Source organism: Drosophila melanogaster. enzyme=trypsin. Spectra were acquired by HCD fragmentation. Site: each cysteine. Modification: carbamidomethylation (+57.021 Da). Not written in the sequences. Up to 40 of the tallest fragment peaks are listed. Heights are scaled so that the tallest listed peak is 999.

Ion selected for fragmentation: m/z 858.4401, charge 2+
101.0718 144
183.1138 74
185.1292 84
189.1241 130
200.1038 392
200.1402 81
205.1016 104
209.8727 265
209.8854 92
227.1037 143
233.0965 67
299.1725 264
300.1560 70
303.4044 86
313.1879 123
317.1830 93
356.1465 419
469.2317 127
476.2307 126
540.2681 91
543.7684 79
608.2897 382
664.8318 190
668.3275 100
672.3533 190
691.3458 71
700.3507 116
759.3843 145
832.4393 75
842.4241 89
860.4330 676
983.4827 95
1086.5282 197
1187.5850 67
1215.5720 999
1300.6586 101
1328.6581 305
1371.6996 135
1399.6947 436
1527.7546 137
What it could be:
1. TMSRPVSTPEEIAQVA (99%)
Monoisotopic mass: 1714.8560 Da
Precursor mass error: +5.6 ppm
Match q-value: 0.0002
Source protein: Heat shock protein 60A (Hsp60A, O02649)
Position in protein: 153-168
Cleavage: one end was not made by the enzyme
Labelled peaks: y2 = 189.1241 | y3 = 317.1830 | b2 = 233.0965 | b4 = 476.2307 | b6 = 672.3533 | b7 = 759.3843 | b8 = 860.4330 | b10 = 1086.5282 | b10^2 = 543.7684 | b11 = 1215.5720 | b11^2 = 608.2897 | b12 = 1328.6581 | b12^2 = 664.8318 | b13 = 1399.6947 | b13^2 = 700.3507 | b14 = 1527.7546 | y3-H2O = 299.1725 | y3-NH3 = 300.1560 | b8-H2O = 842.4241 | b13-H2O^2 = 691.3458 | a2 = 205.1016 | a8 = 832.4393 | a11 = 1187.5850 | a12 = 1300.6586 | a13 = 1371.6996 | internal-IA = 185.1292 | internal-AQ = 200.1038 | internal-PE = 227.1037 | internal-IAQ = 313.1879 | internal-PEE = 356.1465 | internal-PEEI = 469.2317 | internal-PEEIA = 540.2681 | internal-PEEIAQ = 668.3275 | Q immonium = 101.0718